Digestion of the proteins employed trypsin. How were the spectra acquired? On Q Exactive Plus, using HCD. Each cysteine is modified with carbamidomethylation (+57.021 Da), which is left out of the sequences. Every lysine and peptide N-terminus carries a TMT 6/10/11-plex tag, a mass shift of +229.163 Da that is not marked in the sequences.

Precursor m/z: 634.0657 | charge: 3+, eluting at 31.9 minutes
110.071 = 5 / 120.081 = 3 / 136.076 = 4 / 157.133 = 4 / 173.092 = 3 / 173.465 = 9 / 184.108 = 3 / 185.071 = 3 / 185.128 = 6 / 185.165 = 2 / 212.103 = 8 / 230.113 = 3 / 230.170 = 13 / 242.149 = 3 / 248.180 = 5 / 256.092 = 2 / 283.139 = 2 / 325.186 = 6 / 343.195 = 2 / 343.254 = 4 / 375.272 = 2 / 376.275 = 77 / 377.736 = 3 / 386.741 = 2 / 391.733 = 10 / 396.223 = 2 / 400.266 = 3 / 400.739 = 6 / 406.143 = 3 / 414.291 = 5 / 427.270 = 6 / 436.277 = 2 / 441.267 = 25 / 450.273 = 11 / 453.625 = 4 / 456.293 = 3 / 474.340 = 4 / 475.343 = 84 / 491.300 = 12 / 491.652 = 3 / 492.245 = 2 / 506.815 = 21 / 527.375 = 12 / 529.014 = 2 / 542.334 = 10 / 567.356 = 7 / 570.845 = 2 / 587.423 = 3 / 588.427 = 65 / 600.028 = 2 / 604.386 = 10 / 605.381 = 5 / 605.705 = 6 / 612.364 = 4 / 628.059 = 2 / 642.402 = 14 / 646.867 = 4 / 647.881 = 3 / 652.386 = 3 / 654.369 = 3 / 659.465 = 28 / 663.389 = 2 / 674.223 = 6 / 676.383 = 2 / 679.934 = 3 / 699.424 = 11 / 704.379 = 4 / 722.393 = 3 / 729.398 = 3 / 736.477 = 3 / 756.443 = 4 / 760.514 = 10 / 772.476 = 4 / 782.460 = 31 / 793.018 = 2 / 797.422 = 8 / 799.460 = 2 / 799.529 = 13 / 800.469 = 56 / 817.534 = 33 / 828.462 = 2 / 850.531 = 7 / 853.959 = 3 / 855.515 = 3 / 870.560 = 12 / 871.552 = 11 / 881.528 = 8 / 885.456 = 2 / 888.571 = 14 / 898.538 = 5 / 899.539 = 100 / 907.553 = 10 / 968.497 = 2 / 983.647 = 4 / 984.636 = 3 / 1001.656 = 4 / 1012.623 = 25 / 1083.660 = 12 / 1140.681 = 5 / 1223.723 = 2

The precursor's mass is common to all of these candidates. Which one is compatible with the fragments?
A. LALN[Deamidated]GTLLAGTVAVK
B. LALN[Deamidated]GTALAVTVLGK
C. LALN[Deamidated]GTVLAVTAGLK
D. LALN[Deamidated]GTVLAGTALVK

D (LALN[Deamidated]GTVLAGTALVK). b and y ion matches: 8 for A, 7 for B, 13 for C and 18 for D.

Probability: 0.99
Marked peaks: [(376.28, "y1"), (475.34, "y2"), (588.43, "y3"), (659.47, "y4"), (760.51, "y5"), (817.53, "y6"), (888.57, "y7"), (1001.66, "y8"), (343.25, "b1"), (414.29, "b2"), (527.38, "b3"), (642.40, "b4"), (699.42, "b5"), (800.47, "b6"), (899.54, "b7"), (1012.62, "b8"), (1083.66, "b9"), (1140.68, "b10"), (799.53, "y6-H2O"), (400.27, "y6-H2O++"), (870.56, "y7-H2O"), (871.55, "y7-NH3"), (436.28, "y7-NH3++"), (983.65, "y8-H2O"), (984.64, "y8-NH3"), (782.46, "b6-H2O"), (881.53, "b7-H2O"), (1223.72, "b11-H2O"), (772.48, "a6"), (628.06, "p-H2O+++"), (157.13, "internal AL-CO"), (173.09, "internal TA"), (185.13, "internal AL"), (212.10, "internal AGT-H2O"), (230.11, "internal AGT"), (242.15, "internal LAG"), (343.20, "internal LAGT"), (230.17, "tag ion")]